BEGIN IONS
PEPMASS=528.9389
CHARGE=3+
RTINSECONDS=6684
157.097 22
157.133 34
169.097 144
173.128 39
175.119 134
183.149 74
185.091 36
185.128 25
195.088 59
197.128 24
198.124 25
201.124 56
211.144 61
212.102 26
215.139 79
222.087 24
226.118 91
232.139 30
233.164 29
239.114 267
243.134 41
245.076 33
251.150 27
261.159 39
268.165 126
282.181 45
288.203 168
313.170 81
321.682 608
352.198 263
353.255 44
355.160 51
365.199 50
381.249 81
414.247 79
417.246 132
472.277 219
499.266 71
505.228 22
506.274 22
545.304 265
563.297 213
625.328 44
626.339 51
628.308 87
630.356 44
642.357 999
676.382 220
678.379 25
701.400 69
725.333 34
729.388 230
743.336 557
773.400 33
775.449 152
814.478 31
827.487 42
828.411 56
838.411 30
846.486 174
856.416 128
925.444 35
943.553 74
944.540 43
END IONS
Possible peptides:
#1 THLFEDLSPQELR (99%)
Modifications: none | Monoisotopic mass: 1583.7944 Da | Mass error: +0.3 ppm | Backbone bonds with an ion: 11 of 12 | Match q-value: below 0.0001 | Source protein: Transcriptional regulator (Crp/Fnr family) (fnr, O66781) | Location: 23-35 | Protein's organism: Aquifex aeolicus | Neutral mass: 1583.795 Da | Order taken from the database: T1-H2
Peaks accounted for: 157.097 int(SP-CO), 173.128 int(LS-CO), 175.119 y1, 185.091 int(SP), 198.124 int(PQ-CO), 201.124 int(LS), 215.139 int(EL-CO), 226.118 int(PQ), 233.164 int(LF-CO), 239.114 b2, 243.134 int(EL), 245.076 int(ED), 251.150 int(HL), 261.159 int(LF), 288.203 y2, 313.170 y5-NH3^2+, 321.682 y5^2+, 352.198 b3, 355.160 int(PQE), 365.199 y6^2+, 417.246 y3, 499.266 b4, 505.228 int(LFED), 545.304 y4, 625.328 y5-NH3, 628.308 b5, 642.357 y5, 729.388 y6, 743.336 b6, 838.411 b7-H2O, 856.416 b7, 925.444 b8-H2O

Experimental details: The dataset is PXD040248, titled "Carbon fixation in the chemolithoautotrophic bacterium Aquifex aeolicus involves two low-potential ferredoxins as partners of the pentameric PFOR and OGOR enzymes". The origin of the sample is Aquifex aeolicus. The digest was prepared with trypsin. Acquisition details: instrument Q Exactive, fragmentation HCD.